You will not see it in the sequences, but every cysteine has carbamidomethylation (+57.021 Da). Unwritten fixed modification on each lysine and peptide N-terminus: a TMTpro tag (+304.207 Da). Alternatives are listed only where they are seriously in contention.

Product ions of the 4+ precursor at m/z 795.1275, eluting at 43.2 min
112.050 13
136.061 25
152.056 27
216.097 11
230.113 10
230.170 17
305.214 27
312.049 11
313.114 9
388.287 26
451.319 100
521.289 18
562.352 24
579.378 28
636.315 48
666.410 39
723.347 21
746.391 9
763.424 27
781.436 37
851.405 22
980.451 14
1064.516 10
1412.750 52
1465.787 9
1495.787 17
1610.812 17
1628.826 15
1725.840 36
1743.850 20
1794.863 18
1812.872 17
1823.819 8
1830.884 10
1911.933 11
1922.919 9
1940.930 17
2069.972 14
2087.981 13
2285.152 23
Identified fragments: internal-SQ 216.097, intact tag 305.214, y_1 451.319, b_2 521.289, y_2-17 562.352, y_2 579.378, b_3 636.315, y_3 666.410, b_4 723.347, y_4-18 763.424, y_4 781.436, b_5 851.405, b_6 980.451, b_7 1412.750, b_8-18 1495.787, b_9-18 1610.812, b_9 1628.826, b_10-18 1725.840, b_10 1743.850, b_11-18 1812.872, b_11 1830.884, b_12-18 1940.930, b_13-18 2069.972, b_13 2087.981
Top hit: TDDSQEKTDDSQET[Phospho]QDSQK
Chance of being right: 0.70
Also possible: TDDSQEKTDDS[Phospho]QETQDSQK [0.20]; TDDSQEKT[Phospho]DDSQETQDSQK [0.10]
Localization is not certain.
Source protein: DNA replication licensing factor MCM3 (Mcm3, P25206); Observed mass: 3176.481 Da

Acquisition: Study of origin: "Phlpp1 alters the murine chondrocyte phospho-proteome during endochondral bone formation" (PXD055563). Source organism: Mus musculus. Cell lysis in SDS/TEAB, S-trap trypsin digestion, TMTpro labelling, basic pH fractionation into 12 concatenated fractions; part analysed as total proteome, rest Fe-NTA phosphopeptide enriched; nanoLC C18 120 min gradient, Orbitrap Eclipse DDA. Sample details: material: chondrocytes; extract: phosphopeptide enriched (Fe-NTA); fraction: 07. The digest was prepared with trypsin.